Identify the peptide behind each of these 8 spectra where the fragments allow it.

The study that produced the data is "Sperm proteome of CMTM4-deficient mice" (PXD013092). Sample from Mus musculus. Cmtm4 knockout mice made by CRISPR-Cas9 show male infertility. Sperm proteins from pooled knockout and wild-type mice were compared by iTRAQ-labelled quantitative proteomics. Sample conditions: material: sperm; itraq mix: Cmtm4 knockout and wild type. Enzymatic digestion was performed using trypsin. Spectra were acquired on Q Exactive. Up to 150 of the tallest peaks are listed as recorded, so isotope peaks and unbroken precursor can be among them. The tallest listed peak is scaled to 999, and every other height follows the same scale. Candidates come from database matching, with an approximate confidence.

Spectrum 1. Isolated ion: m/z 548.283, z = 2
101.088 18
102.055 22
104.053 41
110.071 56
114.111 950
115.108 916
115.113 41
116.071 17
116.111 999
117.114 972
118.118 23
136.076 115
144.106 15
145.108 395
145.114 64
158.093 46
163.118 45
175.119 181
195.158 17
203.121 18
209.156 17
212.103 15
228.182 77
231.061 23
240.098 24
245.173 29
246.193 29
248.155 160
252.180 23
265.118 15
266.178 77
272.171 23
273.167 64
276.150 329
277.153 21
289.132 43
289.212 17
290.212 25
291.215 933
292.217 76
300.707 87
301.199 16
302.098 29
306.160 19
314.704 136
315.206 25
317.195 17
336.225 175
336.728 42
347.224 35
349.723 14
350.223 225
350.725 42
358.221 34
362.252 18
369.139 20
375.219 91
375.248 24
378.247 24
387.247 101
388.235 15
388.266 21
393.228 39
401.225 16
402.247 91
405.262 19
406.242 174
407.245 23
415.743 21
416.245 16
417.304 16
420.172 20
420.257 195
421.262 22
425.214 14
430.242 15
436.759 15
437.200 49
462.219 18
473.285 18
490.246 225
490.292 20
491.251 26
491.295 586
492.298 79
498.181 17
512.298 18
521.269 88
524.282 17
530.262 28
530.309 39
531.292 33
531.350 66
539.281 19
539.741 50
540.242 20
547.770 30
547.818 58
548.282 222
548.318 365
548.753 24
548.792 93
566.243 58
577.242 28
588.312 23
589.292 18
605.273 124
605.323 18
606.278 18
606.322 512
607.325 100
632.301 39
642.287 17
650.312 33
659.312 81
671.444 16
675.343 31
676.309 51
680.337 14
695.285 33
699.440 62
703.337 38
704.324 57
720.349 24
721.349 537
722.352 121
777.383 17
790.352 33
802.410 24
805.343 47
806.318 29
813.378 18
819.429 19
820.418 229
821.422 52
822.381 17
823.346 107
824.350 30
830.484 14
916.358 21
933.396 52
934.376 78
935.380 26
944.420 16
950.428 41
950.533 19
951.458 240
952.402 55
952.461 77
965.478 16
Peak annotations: y1 (291.215), y2 (420.257), y6 (820.418), b1 (276.150), b3 (462.219), b4 (577.242), b5 (676.309), y2-H2O (402.247), y6-H2O (802.410), a1 (248.155), prec-H2O++ (539.281), prec++ (548.282), internal EGD (302.098), Imm-E (102.055), Imm-M (104.053), intact tag (145.108), reporter ion (114.111), reporter ion (115.108), reporter ion (115.113), reporter ion (116.111), reporter ion (117.114), reporter ion 13C (118.118), b1 13C (277.153), y1 13C (292.217), y2 13C (421.262), y6 13C (821.422)
Peptide call: [+144.1021]-MEGDVEK[+144.1021]
Confidence: 35%
Runners-up: none of these (65%)

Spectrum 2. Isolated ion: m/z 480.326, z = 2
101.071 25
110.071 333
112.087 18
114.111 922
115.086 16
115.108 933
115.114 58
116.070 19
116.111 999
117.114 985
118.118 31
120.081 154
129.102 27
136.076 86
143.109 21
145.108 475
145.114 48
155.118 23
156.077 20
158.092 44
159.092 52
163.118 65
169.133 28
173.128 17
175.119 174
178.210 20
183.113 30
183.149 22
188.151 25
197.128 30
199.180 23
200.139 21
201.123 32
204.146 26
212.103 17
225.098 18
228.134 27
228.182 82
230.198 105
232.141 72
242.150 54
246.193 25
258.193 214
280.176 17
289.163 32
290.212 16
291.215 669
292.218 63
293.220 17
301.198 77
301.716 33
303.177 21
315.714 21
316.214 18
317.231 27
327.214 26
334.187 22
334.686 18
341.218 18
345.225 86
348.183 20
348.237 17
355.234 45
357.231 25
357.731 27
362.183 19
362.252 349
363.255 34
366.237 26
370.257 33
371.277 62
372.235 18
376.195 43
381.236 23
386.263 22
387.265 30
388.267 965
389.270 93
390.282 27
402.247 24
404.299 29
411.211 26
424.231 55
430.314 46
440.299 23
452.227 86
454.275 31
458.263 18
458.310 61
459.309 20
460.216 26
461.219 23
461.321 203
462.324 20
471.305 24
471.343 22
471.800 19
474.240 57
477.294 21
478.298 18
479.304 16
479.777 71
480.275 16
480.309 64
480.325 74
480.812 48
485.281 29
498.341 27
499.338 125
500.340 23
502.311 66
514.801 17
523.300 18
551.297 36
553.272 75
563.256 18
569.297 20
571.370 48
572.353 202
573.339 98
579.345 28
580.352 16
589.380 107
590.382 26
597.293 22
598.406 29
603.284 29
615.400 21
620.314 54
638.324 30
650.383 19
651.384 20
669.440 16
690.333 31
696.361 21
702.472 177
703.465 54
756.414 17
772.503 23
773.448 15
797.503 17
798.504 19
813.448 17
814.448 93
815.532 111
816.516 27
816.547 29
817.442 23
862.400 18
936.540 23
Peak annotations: y1 (291.215), y2 (362.252), y3 (461.321), y5 (589.380), b1 (258.193), b2 (371.277), b4 (499.338), b5 (598.406), b6 (669.440), y2-NH3 (345.225), y5-NH3 (572.353), a1 (230.198), a4 (471.343), prec++ (480.325), internal GAV (228.134), internal LGA (242.150), internal LGAV (341.218), intact tag (145.108), reporter ion (114.111), reporter ion (115.108), reporter ion (115.114), reporter ion (116.111), reporter ion (117.114), reporter ion 13C (118.118), y1 13C (292.218), y1 13C2 (293.220), y2 13C (363.255), y3 13C (462.324), b4 13C (500.340), y5 13C (590.382)
Peptide call: [+144.1021]-ILGAVAK[+144.1021]
Confidence: 65%
Runners-up: none of these (35%)

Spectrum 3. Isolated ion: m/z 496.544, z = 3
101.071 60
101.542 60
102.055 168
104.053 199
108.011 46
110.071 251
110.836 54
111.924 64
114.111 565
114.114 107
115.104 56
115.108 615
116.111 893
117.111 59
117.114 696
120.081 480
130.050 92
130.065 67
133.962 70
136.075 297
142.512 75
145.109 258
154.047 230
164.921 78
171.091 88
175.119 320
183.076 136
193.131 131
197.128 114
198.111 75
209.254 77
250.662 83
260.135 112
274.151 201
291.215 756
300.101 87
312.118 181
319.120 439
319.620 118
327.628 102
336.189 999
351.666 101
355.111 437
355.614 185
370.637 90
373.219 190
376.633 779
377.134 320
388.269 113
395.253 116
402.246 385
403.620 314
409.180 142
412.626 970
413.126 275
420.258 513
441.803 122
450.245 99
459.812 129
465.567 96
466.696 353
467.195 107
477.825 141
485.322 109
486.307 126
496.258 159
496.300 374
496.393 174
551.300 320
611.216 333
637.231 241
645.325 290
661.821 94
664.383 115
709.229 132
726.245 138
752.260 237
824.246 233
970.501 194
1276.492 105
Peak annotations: no assignments
Peptide call: unassigned

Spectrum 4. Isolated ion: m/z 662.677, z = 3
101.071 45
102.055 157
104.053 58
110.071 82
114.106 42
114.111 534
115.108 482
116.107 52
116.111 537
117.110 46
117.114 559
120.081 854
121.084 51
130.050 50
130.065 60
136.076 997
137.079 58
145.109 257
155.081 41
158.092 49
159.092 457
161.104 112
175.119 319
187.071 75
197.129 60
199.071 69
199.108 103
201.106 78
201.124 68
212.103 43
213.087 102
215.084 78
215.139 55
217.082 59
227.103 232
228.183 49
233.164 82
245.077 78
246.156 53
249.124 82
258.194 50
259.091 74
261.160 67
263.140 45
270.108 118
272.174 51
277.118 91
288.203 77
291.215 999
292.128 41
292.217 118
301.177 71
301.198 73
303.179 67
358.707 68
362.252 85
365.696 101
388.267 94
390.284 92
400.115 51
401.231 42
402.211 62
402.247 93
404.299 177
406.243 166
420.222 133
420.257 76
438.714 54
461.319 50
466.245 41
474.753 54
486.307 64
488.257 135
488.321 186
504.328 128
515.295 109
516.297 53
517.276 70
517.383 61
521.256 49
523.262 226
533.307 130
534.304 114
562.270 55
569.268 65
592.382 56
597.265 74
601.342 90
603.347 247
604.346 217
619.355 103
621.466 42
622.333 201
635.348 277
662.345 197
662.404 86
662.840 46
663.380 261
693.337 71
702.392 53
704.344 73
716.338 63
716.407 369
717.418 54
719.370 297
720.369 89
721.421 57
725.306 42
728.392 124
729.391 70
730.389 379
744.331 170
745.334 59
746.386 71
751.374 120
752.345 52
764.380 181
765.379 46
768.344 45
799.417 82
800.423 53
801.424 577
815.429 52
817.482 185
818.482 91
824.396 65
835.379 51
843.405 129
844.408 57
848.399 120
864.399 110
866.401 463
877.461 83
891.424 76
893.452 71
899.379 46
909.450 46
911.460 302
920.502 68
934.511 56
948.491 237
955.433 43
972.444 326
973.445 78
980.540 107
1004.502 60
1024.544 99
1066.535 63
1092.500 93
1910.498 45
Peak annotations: y1 (175.119), y2 (288.203), y4 (488.321), y5 (603.347), y7 (817.482), y8 (980.540), b1 (246.156), b3 (420.222), b4 (533.307), b6 (719.370), y1-NH3 (158.092), b3-H2O (402.211), b4-H2O (515.295), Imm-E (102.055), Imm-Y (136.076), intact tag (145.109), reporter ion (114.106), reporter ion (114.111), reporter ion (115.108), reporter ion (116.107), reporter ion (116.111), reporter ion (117.110), reporter ion (117.114), Imm-Y 13C (137.079), b4-H2O 13C (516.297), b6 13C (720.369), y7 13C (818.482)
Peptide call: [+144.1021]-TSSIADEGTYTLDSILR
Confidence: 98%
Monoisotopic mass: 1985.0075 Da; Bond coverage: 10 of 16; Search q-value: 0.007; Protein: Unconventional myosin-Va (Myo5a, Q99104); Location: 1648-1664

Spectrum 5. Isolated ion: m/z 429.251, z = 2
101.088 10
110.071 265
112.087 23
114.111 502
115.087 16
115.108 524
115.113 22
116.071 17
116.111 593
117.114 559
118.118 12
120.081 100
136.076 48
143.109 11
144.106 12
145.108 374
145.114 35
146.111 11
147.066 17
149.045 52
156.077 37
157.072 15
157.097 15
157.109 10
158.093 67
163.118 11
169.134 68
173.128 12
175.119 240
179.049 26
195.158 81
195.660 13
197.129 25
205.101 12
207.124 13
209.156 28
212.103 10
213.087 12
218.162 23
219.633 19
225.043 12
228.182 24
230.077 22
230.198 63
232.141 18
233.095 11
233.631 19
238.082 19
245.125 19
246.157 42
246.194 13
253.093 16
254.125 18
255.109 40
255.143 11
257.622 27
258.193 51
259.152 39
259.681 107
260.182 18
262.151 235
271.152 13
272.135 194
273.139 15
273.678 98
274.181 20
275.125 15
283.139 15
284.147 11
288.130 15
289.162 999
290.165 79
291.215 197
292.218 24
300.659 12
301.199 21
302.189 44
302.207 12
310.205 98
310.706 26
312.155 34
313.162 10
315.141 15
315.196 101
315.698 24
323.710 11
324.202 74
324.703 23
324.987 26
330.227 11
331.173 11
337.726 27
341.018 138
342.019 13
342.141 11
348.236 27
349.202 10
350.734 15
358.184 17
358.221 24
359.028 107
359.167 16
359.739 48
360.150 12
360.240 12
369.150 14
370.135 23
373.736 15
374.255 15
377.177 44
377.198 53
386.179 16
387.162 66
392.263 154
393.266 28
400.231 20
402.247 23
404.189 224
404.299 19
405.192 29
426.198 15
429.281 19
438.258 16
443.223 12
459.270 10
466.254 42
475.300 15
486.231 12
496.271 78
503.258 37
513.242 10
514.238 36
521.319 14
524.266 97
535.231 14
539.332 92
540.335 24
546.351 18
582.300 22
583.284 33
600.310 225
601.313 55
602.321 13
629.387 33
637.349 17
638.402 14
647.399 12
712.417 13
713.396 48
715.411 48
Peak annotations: y1 (175.119), y4 (404.189), y5 (503.258), y6 (600.310), y6++ (300.659), b1 (258.193), y1-H2O (157.109), y1-NH3 (158.093), y2-H2O (272.135), y4-H2O (386.179), y4-NH3 (387.162), y5-NH3 (486.231), y6-H2O (582.300), y6-NH3 (583.284), a1 (230.198), Imm-R-NH3 (112.087), intact tag (145.108), reporter ion (114.111), reporter ion (115.108), reporter ion (115.113), reporter ion (116.111), reporter ion (117.114), reporter ion 13C (118.118), intact tag 13C (146.111), y2-H2O 13C (273.139), y4 13C (405.192), y6 13C (601.313), y6 13C2 (602.321)
Peptide call: [+144.1021]-LPVGGDR
Confidence: 50%
Runners-up: none of these (50%)

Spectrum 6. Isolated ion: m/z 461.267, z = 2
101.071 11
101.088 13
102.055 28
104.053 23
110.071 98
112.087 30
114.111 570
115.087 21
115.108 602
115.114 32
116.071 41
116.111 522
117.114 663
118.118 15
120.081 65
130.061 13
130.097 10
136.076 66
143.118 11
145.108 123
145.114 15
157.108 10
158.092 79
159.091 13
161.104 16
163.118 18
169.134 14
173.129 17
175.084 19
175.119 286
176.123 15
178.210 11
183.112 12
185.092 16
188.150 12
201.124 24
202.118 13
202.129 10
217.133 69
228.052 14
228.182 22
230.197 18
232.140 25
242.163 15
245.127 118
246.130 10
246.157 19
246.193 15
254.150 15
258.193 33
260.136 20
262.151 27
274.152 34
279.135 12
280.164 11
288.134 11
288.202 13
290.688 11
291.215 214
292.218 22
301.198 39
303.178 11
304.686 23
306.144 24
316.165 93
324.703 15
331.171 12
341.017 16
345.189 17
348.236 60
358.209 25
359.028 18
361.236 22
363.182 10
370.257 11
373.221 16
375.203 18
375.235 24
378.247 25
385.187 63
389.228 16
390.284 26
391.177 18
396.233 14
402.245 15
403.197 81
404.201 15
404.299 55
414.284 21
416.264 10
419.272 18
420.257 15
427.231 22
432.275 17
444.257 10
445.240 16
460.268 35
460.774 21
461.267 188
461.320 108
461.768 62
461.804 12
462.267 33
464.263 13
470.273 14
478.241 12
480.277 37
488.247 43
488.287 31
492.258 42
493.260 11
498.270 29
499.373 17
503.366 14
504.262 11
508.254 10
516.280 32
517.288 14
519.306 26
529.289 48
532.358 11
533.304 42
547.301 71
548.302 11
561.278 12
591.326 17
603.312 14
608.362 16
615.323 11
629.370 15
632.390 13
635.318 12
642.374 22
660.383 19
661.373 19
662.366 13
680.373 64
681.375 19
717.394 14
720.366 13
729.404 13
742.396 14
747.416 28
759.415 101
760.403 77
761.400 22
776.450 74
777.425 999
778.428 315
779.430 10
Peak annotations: y1 (175.119), y2 (262.151), y3 (375.235), y5 (533.304), y6 (680.373), b1 (242.163), b2 (389.228), b4 (547.301), b5 (660.383), b6 (747.416), y1-H2O (157.108), y1-NH3 (158.092), y2-NH3 (245.127), y3-NH3 (358.209), y4-H2O (444.257), y4-NH3 (445.240), y5-NH3 (516.280), y6-H2O (662.366), b4-H2O (529.289), b5-H2O (642.374), b6-H2O (729.404), a2 (361.236), a3 (432.275), a4 (519.306), a5 (632.390), prec++ (461.267), internal FAS-H2O (288.134), internal FAS (306.144), Imm-R-NH3 (112.087), Imm-F (120.081), intact tag (145.108), reporter ion (114.111), reporter ion (115.108), reporter ion (115.114), reporter ion (116.111), reporter ion (117.114), reporter ion 13C (118.118), y1 13C (176.123), y2-NH3 13C (246.130), prec++ 13C (461.768), prec++ 13C2 (462.267), y5-NH3 13C (517.288), b4 13C (548.302), y6 13C (681.375)
Peptide call: [+144.1021]-PFASLSR
Confidence: 35%
Runners-up: none of these (65%)

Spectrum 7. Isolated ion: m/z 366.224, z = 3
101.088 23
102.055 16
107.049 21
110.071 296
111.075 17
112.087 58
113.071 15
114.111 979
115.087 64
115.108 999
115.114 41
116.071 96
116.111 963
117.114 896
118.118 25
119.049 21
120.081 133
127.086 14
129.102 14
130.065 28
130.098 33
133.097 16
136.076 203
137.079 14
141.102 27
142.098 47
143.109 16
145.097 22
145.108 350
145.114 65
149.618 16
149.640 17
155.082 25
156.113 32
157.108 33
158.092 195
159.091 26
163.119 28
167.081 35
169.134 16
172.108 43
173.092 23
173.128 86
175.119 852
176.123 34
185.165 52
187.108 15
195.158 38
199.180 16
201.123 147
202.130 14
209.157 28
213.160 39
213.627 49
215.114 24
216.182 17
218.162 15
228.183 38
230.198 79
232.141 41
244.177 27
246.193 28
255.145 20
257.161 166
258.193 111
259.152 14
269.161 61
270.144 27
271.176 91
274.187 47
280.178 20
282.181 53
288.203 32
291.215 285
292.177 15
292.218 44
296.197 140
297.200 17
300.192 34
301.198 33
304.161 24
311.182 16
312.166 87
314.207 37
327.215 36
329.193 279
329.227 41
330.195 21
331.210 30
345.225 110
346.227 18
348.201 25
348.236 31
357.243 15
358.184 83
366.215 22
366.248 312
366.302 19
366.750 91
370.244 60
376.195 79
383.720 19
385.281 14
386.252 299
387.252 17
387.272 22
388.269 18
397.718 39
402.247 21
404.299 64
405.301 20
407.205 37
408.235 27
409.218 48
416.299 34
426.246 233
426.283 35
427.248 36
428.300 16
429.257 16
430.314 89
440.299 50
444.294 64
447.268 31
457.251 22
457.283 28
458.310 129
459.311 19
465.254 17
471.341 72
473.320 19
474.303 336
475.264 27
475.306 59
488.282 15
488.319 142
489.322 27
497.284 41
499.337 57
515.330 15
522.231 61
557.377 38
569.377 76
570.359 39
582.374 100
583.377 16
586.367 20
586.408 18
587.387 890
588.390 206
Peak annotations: y1 (175.119), y2 (288.203), y3 (387.272), y4 (458.310), b1 (232.141), b2 (329.193), b4 (497.284), y1-H2O (157.108), y1-NH3 (158.092), y2-NH3 (271.176), y3-NH3 (370.244), y4-H2O (440.299), b2-H2O (311.182), Imm-R-NH3 (112.087), intact tag (145.108), reporter ion (114.111), reporter ion (115.108), reporter ion (115.114), reporter ion (116.111), reporter ion (117.114), reporter ion 13C (118.118), y1 13C (176.123), b2 13C (330.195), y4 13C (459.311)
Peptide call: [+144.1021]-SPAPAAAVLR
Confidence: 80%
Runners-up: none of these (20%)

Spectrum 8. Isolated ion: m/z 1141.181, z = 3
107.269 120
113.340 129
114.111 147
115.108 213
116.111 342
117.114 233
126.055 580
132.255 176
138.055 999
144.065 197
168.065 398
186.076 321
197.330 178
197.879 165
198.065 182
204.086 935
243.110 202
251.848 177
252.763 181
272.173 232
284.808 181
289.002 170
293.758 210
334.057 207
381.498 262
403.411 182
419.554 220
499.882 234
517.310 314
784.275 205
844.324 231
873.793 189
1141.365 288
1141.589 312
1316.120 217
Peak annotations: no assignments
Peptide call: unknown